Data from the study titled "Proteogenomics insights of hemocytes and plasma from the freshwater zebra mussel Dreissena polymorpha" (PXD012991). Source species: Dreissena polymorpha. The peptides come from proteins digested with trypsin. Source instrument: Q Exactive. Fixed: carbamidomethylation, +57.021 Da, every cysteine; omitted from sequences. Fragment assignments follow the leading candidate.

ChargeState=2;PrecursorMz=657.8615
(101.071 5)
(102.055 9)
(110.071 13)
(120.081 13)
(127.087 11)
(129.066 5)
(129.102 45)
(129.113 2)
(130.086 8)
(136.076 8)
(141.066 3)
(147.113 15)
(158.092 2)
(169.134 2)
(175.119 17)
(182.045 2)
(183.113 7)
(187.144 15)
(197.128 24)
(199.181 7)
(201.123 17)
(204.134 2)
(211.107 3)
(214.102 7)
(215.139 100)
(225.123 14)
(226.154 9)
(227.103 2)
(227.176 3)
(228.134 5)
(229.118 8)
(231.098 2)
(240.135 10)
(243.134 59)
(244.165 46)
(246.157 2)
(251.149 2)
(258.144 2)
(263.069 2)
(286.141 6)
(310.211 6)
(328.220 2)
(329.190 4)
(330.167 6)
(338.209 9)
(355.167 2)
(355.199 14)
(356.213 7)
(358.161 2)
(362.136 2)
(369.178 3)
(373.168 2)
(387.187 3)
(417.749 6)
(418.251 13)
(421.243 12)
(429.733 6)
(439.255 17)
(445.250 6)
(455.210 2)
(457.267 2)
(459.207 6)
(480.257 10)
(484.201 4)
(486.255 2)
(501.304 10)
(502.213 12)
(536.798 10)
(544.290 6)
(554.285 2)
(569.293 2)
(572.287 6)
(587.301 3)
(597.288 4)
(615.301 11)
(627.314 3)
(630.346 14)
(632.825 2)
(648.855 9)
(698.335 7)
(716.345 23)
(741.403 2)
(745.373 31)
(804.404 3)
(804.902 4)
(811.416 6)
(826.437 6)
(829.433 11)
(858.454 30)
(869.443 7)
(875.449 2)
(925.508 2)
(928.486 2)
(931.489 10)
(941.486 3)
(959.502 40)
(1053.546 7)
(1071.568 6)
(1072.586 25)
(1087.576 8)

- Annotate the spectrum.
  147.113 y1 +K; 244.165 y2 +P; 501.304 y4 +KE; 630.346 y5 +E; 745.373 y6 +D; 858.454 y7 +L; 429.733 y7^2; 959.502 y8 +T; 480.257 y8^2; 1072.586 y9 +L; 536.798 y9^2; 243.134 b2 +EL; 356.213 b3 +L; 457.267 b4 +T; 1071.568 b9; 129.102 y1-H2O; 130.086 y1-NH3; 226.154 y2-H2O; 355.199 y3-H2O; 941.486 y8-H2O; 225.123 b2-H2O; 338.209 b3-H2O; 439.255 b4-H2O; 1053.546 b9-H2O; 102.055 a1; 215.139 a2; 328.220 a3; 648.855 parent-H2O^2; 199.181 int. LL-CO; 201.123 int. LD-CO; 227.103 int. EP; 227.176 int. LL; 229.118 int. LD; 240.135 int. EK-H2O; 258.144 int. EK; 330.167 int. TLD; 358.161 int. LDE; 369.178 int. EKE-H2O; 387.187 int. EKE; 459.207 int. TLDE; 486.255 int. LDEK; 502.213 int. DEKE

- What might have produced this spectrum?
  ELLTLDEKEPK [99%]

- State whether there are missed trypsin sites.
  Yes, 1: after K8.

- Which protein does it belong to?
  Small ribosomal subunit protein uS4 (DPMN_034282, A0A9D4M6J5), residues 59 to 69.